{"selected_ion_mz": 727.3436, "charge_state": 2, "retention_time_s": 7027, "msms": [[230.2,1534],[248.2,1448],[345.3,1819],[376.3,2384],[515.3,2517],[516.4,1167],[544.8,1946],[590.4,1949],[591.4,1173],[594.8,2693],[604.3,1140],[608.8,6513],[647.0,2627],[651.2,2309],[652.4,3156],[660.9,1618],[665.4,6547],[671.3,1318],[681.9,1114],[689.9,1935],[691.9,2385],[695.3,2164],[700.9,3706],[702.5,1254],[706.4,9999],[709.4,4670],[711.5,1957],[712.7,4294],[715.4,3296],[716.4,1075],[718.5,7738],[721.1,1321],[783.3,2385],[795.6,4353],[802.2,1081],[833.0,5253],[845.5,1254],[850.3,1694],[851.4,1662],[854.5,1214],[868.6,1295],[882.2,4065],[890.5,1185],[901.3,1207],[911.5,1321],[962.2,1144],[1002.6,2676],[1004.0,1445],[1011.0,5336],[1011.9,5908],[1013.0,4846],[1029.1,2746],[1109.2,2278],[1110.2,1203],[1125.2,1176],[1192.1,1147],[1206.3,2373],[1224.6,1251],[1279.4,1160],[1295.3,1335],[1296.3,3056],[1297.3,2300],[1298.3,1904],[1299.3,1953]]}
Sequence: (+229.16)-DFC(+57.02)MVFYSR
Confidence: 99%
Mods: a TMT 6/10/11-plex tag on the N-terminus and carbamidomethylation on C3 | Elemental formula: C63[13C]4H97N14[15N]O17S2 | Monoisotopic mass: 1452.6733 Da | Mass error: -0.4 ppm | Protein match: Kinesin-like protein KIF1A (KIF1A, Q12756) | Location: 1286-1294 | Observed mass: 1452.673 Da | Stretches of unproven order: F6-S8
Fragment matches: 718.5 -> precursor-H2O++, 882.2 -> b5+, 652.4 -> b3+, 783.3 -> b4+, 1109.2 -> y8+, 345.3 -> b1+, 671.3 -> y5+, 1110.2 -> y8+ 13C, 1279.4 -> b8+, 962.2 -> y7+, 802.2 -> y6+

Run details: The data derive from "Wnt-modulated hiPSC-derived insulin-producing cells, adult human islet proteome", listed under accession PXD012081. The sample was obtained from Homo sapiens. Sample details: run type: fraction series; material: hiPSC-derived pancreatic endocrine cells and adult pancreatic islets (mixed in TMT pool); extract: basic pH reversed-phase peptide fraction. Enzyme: trypsin. Note that the data were acquired on Orbitrap Fusion with CID fragmentation. Expect fragment mass errors of up to 0.5 m/z.